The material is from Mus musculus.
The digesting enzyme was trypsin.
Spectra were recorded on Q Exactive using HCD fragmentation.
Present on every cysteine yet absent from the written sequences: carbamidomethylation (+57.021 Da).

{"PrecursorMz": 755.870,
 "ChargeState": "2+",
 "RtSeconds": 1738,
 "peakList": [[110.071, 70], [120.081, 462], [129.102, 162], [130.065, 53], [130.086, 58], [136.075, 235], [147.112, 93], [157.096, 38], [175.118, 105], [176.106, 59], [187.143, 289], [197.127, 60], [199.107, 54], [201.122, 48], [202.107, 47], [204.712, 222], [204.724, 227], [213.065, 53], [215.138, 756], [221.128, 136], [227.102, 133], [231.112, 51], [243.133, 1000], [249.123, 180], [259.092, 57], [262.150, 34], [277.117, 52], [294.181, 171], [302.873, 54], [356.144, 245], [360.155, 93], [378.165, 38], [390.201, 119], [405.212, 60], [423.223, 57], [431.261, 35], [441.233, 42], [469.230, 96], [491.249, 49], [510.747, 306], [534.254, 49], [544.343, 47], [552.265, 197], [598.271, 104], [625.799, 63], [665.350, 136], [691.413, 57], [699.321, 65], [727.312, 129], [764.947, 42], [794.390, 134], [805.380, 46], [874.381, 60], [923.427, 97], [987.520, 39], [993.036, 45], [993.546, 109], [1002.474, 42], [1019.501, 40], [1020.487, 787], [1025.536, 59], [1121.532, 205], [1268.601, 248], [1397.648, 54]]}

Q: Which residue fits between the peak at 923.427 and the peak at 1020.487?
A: Taking the difference yields 97.060, in agreement with proline (P), residue mass 97.053.

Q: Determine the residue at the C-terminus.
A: Lysine, written K.

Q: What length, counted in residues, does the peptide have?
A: 12 residues long.

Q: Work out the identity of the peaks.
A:
120.08  imm. F
129.10  y1-H2O+
130.09  y1-NH3+
147.11  y1+
199.11  internal-TP
215.14  a2+
221.13  internal-FT-CO
227.10  internal-PE
231.11  internal-FT-H2O
243.13  b2+
249.12  internal-FT
259.09  internal-EQ[Deamidated]
277.12  internal-EF
294.18  y2+
356.14  internal-PEQ[Deamidated]
360.16  internal-EFT-H2O
378.17  internal-EFT
390.20  b3+
405.21  y3-H2O+
423.22  y3+
469.23  internal-PEQ[Deamidated]I
491.25  b4+
510.75  y8++
534.25  y4-H2O+
552.27  y4+
598.27  internal-PEQ[Deamidated]IE
625.80  y10-H2O++
665.35  y5+
699.32  y11++
727.31  internal-PEQ[Deamidated]IEE
794.39  y6+
923.43  y7+
1002.47  y8-H2O+
1020.49  y8+
1121.53  y9+
1268.60  y10+
1397.65  y11+

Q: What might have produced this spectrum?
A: IEFTPEQ[Deamidated]IEEFK, near certain

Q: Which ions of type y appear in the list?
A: y1, y2, y3, y4, y5, y6, y7, y8, y9, y10 and y11.

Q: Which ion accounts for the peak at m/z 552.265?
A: m/z 552.265 is identified as y4+, representing the last 4 residues (EEFK), charge 1+.

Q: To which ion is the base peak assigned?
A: The peak at m/z 243.133 is assigned to b2+, which represents the first 2 residues (IE), charge 1+.

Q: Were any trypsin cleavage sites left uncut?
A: It has none.